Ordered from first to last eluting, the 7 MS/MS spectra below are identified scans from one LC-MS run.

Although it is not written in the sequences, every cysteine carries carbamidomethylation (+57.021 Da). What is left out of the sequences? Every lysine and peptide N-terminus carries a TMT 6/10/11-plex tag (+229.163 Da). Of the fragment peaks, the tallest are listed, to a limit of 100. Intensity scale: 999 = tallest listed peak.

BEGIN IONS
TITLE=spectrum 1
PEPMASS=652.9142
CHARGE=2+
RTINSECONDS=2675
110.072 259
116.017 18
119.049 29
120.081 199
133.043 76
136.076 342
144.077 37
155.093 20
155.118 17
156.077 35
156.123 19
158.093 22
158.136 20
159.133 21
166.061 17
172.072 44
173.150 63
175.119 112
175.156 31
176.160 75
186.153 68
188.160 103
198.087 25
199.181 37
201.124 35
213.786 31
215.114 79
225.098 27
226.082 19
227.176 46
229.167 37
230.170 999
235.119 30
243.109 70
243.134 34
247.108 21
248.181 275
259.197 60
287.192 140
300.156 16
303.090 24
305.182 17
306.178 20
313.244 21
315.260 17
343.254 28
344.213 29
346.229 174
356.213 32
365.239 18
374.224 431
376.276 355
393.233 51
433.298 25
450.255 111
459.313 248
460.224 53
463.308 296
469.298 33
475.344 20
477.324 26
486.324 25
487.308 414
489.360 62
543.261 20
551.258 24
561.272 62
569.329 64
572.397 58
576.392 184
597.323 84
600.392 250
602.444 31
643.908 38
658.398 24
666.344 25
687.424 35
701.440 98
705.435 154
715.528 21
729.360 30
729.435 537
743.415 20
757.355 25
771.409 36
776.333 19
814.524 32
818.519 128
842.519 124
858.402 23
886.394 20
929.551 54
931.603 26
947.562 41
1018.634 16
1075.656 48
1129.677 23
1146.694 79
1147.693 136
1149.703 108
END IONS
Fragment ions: II-CO internal 199.181 | SI internal 201.124 | II internal 227.176 | cleaved tag 230.170 | IE internal 243.134 | a1 259.197 | b1 287.192 | y4-H2O^2 344.213 | a2 346.229 | b2-H2O 356.213 | b2 374.224 | y1 376.276 | a3 459.313 | y2 463.308 | b3-H2O 469.298 | b3 487.308 | a4 572.397 | y3 576.392 | b4 600.392 | prec-H2O^2 643.908 | y4-H2O 687.424 | a5 701.440 | y4 705.435 | b5 729.435 | a6 814.524 | y5 818.519 | b6 842.519 | b7 929.551 | y6 931.603 | y7 1018.634
Peptide: GSIIEISK, 0.99
Modifications: only the fixed ones | Elemental formula: C53[13C]8H107N11[15N]2O17 | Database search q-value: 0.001 | Source protein: GYF domain-containing protein (PF3D7_0604500, C6KSP3)

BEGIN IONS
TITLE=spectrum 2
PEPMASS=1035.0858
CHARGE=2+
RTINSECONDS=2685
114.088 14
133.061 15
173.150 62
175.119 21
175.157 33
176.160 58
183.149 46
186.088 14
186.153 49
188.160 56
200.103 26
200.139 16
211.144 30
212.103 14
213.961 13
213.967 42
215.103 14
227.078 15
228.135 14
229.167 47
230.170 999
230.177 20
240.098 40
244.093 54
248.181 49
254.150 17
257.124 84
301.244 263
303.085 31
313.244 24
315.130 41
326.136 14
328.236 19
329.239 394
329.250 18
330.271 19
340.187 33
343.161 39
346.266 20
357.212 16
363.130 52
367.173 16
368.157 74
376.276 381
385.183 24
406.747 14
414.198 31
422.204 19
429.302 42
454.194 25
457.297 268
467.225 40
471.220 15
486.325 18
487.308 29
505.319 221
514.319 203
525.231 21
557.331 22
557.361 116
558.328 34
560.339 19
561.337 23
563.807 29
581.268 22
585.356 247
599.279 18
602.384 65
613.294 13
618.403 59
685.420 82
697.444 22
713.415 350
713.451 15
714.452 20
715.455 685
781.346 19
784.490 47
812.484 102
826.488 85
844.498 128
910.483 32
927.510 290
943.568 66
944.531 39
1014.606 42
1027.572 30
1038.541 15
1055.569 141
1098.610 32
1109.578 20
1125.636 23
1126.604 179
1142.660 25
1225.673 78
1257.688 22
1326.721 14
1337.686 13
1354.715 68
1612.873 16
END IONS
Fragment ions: PL-CO internal 183.149 | QG internal 186.088 | AQ internal 200.103 | QV-CO internal 200.139 | PL internal 211.144 | VD internal 215.103 | QV internal 228.135 | cleaved tag 230.170 | DQ internal 244.093 | QGA internal 257.124 | a1 301.244 | DQA internal 315.130 | b1 329.239 | EPL internal 340.187 | QVD internal 343.161 | y1 376.276 | QGAQ internal 385.183 | AQVD internal 414.198 | a2 429.302 | b2 457.297 | QVDQ internal 471.220 | a3 486.325 | y2-H2O 487.308 | y2 505.319 | b3 514.319 | a4 557.361 | b4 585.356 | y3 618.403 | a5 685.420 | y4-H2O 697.444 | b5 713.415 | y4 715.455 | a6 784.490 | b6 812.484 | y5-H2O 826.488 | y5 844.498 | b7-NH3 910.483 | b7 927.510 | y6 943.568 | y7 1014.606 | a8 1027.572 | b8-NH3 1038.541 | b8 1055.569 | a9 1098.610 | b9-NH3 1109.578 | y8-NH3 1125.636 | b9 1126.604 | y8 1142.660 | b10 1225.673 | y9 1257.688 | a11 1326.721 | b11-NH3 1337.686 | b11 1354.715 | y13 1612.873
Peptide: VQGAQVDQAVEPLEK, 0.99
Modifications: only the fixed ones | Elemental formula: C85[13C]8H155N21[15N]2O29 | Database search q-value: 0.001

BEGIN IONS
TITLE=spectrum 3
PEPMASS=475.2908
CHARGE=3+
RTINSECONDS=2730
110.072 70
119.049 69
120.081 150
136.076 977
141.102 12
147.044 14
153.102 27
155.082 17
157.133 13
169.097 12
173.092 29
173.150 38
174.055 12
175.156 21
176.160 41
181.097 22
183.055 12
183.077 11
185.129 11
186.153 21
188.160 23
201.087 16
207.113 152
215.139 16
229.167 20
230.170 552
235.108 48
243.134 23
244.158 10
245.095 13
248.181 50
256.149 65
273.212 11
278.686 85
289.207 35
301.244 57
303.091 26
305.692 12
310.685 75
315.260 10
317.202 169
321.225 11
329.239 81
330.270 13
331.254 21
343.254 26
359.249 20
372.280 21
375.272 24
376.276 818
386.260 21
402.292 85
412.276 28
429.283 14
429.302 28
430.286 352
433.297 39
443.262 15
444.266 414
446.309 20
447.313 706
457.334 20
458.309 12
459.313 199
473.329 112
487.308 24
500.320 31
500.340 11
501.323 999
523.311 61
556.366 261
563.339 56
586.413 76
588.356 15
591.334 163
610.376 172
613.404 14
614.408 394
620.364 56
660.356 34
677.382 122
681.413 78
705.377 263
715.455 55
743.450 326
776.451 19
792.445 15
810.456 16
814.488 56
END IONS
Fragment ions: imm Y 136.076 | LA-CO internal 157.133 | EA-CO internal 173.092 | EA-H2O internal 183.077 | LA internal 185.129 | EA internal 201.087 | AY-CO internal 207.113 | IE-CO internal 215.139 | cleaved tag 230.170 | AY internal 235.108 | IE internal 243.134 | a1 289.207 | y3^2 305.692 | b1 317.202 | y1-NH3 359.249 | y1 376.276 | a2 402.292 | b2-H2O 412.276 | y2-H2O 429.302 | b2 430.286 | y2 447.313 | a3 473.329 | b3 501.323 | a4 586.413 | y3 610.376 | b4 614.408 | y4 681.413 | a5 715.455 | b5 743.450 | y5-H2O 792.445 | y5 810.456 | b6 814.488
Peptide: SLAIEAYAK, 0.99
Modifications: only the fixed ones | Elemental formula: C60[13C]8H112N12[15N]2O18 | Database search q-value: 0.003 | Source protein: CCT-beta (PF3D7_0306800, O97247)

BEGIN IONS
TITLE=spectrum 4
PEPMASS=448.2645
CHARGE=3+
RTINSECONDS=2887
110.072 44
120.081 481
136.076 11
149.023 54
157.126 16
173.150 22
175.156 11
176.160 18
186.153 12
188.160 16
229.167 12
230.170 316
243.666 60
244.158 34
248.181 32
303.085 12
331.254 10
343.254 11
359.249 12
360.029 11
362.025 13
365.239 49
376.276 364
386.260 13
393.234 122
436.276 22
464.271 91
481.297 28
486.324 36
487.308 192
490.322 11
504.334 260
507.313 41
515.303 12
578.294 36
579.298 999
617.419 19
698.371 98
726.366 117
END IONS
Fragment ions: imm F 120.081 | imm Y 136.076 | cleaved tag 230.170 | y2-NH3^2 244.158 | y1-NH3 359.249 | a1 365.239 | y1 376.276 | b1 393.234 | a2 436.276 | b2 464.271 | y2-H2O 486.324 | y2-NH3 487.308 | y2 504.334 | b3 579.298 | y3 617.419 | a4 698.371 | b4 726.366
Peptide: YADFLQK, 0.99
Modifications: only the fixed ones | Elemental formula: C58[13C]8H101N11[15N]2O16 | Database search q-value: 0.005 | Source protein: Haloacid dehalogenase-like hydrolase, putative (PF3D7_1226300, Q8I5F4)

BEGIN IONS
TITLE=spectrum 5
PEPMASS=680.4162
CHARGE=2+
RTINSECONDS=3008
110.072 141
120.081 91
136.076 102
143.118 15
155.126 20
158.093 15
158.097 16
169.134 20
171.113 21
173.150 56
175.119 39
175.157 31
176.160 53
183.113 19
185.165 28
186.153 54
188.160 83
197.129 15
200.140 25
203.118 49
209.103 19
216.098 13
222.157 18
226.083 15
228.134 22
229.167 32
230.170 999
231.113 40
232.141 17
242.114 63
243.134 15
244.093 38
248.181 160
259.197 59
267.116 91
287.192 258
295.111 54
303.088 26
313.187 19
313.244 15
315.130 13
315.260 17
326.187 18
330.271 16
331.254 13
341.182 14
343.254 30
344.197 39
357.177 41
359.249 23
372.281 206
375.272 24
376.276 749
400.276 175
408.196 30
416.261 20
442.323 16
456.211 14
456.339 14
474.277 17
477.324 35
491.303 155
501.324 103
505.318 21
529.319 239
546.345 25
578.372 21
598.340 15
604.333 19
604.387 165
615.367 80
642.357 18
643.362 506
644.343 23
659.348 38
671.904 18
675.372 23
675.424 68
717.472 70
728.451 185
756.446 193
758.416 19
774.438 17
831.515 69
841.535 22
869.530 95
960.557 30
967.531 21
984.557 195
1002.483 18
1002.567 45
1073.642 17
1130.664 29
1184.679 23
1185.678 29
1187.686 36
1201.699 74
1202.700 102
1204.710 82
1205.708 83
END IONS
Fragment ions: NI-CO internal 200.140 | EN-CO internal 216.098 | EN-H2O internal 226.083 | NI internal 228.134 | cleaved tag 230.170 | LE internal 243.134 | EN internal 244.093 | a1 259.197 | b1 287.192 | LEN internal 357.177 | y1-NH3 359.249 | a2 372.281 | y1 376.276 | b2 400.276 | y5^2 416.261 | y2-NH3 474.277 | y2 491.303 | a3 501.324 | b3 529.319 | y3 604.387 | a4 615.367 | b4 643.362 | prec-NH3^2 671.904 | y4 717.472 | a5 728.451 | b5 756.446 | y5 831.515 | a6 841.535 | b6 869.530 | y6 960.557 | b7-NH3 967.531 | b7 984.557 | y7 1073.642
Peptide: GLENILDK, 0.99
Modifications: only the fixed ones | Elemental formula: C55[13C]8H108N12[15N]2O18 | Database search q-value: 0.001 | Source protein: Armadillo repeat protein (PF3D7_1456700, Q8IKR2)

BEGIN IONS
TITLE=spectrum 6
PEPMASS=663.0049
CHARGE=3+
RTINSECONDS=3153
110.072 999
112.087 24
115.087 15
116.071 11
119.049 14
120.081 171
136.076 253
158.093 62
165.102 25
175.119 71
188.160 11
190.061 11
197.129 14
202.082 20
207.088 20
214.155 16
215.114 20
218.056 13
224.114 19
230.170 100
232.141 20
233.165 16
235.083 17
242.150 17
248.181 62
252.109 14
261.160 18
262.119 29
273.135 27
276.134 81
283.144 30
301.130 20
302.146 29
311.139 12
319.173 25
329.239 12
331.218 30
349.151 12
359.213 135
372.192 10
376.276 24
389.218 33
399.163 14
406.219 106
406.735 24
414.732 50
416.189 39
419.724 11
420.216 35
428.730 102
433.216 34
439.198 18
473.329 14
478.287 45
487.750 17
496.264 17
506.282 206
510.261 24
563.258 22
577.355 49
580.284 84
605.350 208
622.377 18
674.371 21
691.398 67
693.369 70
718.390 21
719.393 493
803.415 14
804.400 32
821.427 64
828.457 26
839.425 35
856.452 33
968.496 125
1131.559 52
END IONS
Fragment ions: imm H 110.072 | imm R-NH3 112.087 | imm F 120.081 | imm Y 136.076 | y1-NH3 158.093 | y1 175.119 | NS internal 202.082 | QL-CO internal 214.155 | y2-NH3 215.114 | NH-CO internal 224.114 | cleaved tag 230.170 | y2 232.141 | LF-CO internal 233.165 | QL internal 242.150 | NH internal 252.109 | LF internal 261.160 | FN internal 262.119 | HY-CO internal 273.135 | FQ internal 276.134 | YF-CO internal 283.144 | HY internal 301.130 | y3-NH3 302.146 | YF internal 311.139 | y3 319.173 | a1 331.218 | FNS internal 349.151 | b1 359.213 | FQL internal 389.218 | y4-NH3 416.189 | b5-H2O^2 419.724 | b5-NH3^2 420.216 | b5^2 428.730 | y4 433.216 | YFQ internal 439.198 | a2 478.287 | b2 506.282 | b6^2 510.261 | y5-NH3 563.258 | a3 577.355 | y5 580.284 | b3 605.350 | a4 691.398 | y6 693.369 | b4 719.393 | y7-H2O 803.415 | y7-NH3 804.400 | y7 821.427 | a5 828.457 | b5-NH3 839.425 | b5 856.452 | y8 968.496 | y9 1131.559
Peptide: EFVNHYFQLFNSGR, 0.99
Modifications: only the fixed ones | Elemental formula: C90[13C]4H132N23[15N]O24 | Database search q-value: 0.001 | Source protein: Nuclear transport factor 2 (PF3D7_1412300, Q8ILX1)

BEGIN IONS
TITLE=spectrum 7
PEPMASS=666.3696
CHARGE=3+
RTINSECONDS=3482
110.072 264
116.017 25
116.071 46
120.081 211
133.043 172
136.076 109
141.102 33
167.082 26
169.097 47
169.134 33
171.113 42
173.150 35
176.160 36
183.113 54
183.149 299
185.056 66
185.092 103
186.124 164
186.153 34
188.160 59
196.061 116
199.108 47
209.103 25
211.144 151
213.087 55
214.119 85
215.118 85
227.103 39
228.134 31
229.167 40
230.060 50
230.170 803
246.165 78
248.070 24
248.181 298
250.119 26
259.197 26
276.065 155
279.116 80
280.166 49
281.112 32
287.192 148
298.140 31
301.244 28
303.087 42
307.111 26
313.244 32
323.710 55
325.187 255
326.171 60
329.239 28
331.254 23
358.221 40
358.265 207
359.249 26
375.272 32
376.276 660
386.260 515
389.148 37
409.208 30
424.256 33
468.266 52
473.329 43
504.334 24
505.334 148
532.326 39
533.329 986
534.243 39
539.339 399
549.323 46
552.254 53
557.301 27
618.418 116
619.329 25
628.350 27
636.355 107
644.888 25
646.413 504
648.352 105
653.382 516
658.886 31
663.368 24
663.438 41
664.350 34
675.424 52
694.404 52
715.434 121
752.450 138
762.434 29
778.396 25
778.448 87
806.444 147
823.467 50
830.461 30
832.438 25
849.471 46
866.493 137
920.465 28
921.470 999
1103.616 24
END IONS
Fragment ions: imm F 120.081 | imm C(cam) 133.043 | imm Y 136.076 | PL-CO internal 183.149 | DP-CO internal 185.092 | NV-CO internal 186.124 | PL internal 211.144 | DP internal 213.087 | NV internal 214.119 | LN internal 228.134 | cleaved tag 230.170 | CD-CO internal 248.070 | a1 259.197 | CD internal 276.065 | b1 287.192 | PLN internal 325.187 | DPL internal 326.171 | a2 358.265 | y1-NH3 359.249 | y1 376.276 | b2 386.260 | LCD internal 389.148 | PLNV internal 424.256 | a3 505.334 | b3 533.329 | y2 539.339 | a4 618.418 | y3-NH3 636.355 | b4 646.413 | y3 653.382 | y4 752.450 | a5 778.448 | b5 806.444 | y5-NH3 849.471 | y5 866.493 | b6 921.470
Peptide: GVFLCDPLNVNYK, 0.99
Modifications: only the fixed ones | Elemental formula: C86[13C]8H147N19[15N]2O24S | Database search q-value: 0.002 | Source protein: 60S ribosomal protein L28 (PF3D7_1142500, Q8IHU0)

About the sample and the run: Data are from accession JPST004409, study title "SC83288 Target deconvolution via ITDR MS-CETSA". The sample was prepared from Plasmodium falciparum. Target deconvolution of the antimalarial compound SC83288 in live Plasmodium falciparum using isothermal dose-response mass spectrometry cellular thermal shift assay (ITDR-MS-CETSA). Cells were treated with a 10-point drug concentration range plus DMSO, heated at one of four temperatures (37, 50, 55, 60 °C), and the dose series was multiplexed by TMT labelling and split into 20 high-pH fractions per temperature. Sample details: run type: fraction series; material: live cells; treatment: SC83288 dose series and vehicle (DMSO); thermal challenge temperature: 37 °C; TMT channels: 10-point SC83288 concentration range and DMSO; fraction: 8. Proteolysis: trypsin. Instrument: Q Exactive (fragmentation by HCD).